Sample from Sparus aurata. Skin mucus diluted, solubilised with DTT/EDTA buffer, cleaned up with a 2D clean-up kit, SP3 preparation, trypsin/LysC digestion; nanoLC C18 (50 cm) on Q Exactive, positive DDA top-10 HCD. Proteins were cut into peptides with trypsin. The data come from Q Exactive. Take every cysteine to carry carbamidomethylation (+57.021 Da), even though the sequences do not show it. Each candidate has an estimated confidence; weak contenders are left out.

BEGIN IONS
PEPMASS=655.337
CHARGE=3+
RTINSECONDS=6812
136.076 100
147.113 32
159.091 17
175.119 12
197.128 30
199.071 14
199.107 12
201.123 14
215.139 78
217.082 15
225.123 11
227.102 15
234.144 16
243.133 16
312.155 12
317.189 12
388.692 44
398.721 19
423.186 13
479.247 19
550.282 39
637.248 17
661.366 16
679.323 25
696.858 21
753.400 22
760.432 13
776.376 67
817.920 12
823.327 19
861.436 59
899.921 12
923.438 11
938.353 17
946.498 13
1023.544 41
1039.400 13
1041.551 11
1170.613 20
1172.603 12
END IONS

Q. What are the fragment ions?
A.
147.113 → y1
234.144 → y2
479.247 → y5
550.282 → y6
679.323 → y7
776.376 → y8
388.692 → y8^2
923.438 → y9
696.858 → y13^2
753.400 → y14^2
817.920 → y15^2
861.436 → y16^2
243.133 → b2
1041.551 → b9
225.123 → b2-H2O
312.155 → b3-H2O
1023.544 → b9-H2O
1170.613 → b10-H2O
215.139 → a2
199.071 → internal SE-H2O
199.107 → internal PE-CO
201.123 → internal LS
217.082 → internal SE
227.102 → internal PE

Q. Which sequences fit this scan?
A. ELSELLRAEFPEAGSTSK (99%)